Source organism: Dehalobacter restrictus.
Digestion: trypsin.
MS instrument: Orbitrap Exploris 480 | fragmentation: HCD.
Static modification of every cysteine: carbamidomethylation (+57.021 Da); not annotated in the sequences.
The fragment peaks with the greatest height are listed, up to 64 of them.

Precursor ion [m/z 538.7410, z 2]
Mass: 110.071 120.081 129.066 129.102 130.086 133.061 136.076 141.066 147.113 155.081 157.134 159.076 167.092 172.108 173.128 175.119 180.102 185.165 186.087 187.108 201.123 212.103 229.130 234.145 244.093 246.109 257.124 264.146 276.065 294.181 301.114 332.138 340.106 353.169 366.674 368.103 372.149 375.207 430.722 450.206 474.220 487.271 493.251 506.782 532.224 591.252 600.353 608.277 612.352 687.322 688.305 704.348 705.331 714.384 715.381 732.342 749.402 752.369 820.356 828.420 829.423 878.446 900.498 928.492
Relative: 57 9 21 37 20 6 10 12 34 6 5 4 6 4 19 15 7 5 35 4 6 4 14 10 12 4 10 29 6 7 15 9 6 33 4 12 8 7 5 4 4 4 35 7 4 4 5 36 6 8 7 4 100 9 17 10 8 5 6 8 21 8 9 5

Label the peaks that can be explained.
y1 +R 175.119 | y4 +GNF 493.251 | y5 +N(+0.98) 608.277 | y6 +P 705.331 | y6++ 353.169 | y7 +D 820.356 | b2 +AG 129.066 | b3 +G 186.087 | b4 +A 257.124 | b5 +D 372.149 | y5-NH3 591.252 | y6-NH3 688.305 | a4 229.130 | internal GAD 244.093 | internal GGAD 301.114 | imm. F 120.081

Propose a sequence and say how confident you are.
AGGADPN(+0.98)GNFR (98%)

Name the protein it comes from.
Probable transcriptional regulatory protein GQ588_09005 (GQ588_09005, A0A857DJT9), residues 38 to 48.

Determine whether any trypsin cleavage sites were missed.
No, none.